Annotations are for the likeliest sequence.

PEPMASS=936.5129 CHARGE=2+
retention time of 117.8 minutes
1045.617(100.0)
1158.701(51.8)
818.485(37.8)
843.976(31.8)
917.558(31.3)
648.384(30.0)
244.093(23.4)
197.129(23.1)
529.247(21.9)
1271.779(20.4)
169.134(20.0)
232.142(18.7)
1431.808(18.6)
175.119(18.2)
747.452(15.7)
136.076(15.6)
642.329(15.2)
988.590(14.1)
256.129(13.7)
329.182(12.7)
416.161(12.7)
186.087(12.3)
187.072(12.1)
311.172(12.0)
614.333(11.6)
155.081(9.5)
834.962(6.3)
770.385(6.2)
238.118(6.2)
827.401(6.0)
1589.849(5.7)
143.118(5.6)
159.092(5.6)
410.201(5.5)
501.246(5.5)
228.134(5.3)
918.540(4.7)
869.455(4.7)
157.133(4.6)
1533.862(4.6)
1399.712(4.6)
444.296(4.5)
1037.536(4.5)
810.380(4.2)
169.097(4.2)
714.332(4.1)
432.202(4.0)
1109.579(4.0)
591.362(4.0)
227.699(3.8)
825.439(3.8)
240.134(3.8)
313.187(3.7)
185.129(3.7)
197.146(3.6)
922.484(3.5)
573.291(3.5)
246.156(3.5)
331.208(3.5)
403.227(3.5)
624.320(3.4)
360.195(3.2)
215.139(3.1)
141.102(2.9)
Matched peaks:
m/z 155.081: internal PG
m/z 175.119: y1
m/z 186.087: b2
m/z 228.134: internal GAV
m/z 232.142: y2
m/z 238.118: internal PGT-H2O
m/z 256.129: internal PGT
m/z 331.208: y3
m/z 416.161: internal PGTC(+57.02)
m/z 444.296: y4
m/z 529.247: internal PGTC(+57.02)L
m/z 591.362: y5
m/z 642.329: internal PGTC(+57.02)LL
m/z 648.384: y6
m/z 714.332: b7
m/z 747.452: y7
m/z 810.380: b8-NH3
m/z 818.485: y8
m/z 827.401: b8
m/z 834.962: y17-H2O++
m/z 843.976: y17++
m/z 917.558: y9
m/z 988.590: y10
m/z 1045.617: y11
m/z 1158.701: y12
m/z 1271.779: y13
m/z 1431.808: y14
Assignment: ANPGTC(+57.02)LLGAVAVGFLVGR (99%)
Calculated mass: 1871.0087 Da
Error: +1.3 ppm
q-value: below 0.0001
Residues the ladder does not order: A1-N2, P3-T5

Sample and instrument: Sample: Myxococcus xanthus DK 1622. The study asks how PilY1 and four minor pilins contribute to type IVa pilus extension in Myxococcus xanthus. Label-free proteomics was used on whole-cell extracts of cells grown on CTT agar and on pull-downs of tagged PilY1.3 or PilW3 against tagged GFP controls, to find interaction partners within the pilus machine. Recorded for this sample: strain: DK1622 derivative. The protein sample was treated with trypsin for digestion. Instrument of acquisition: Q Exactive.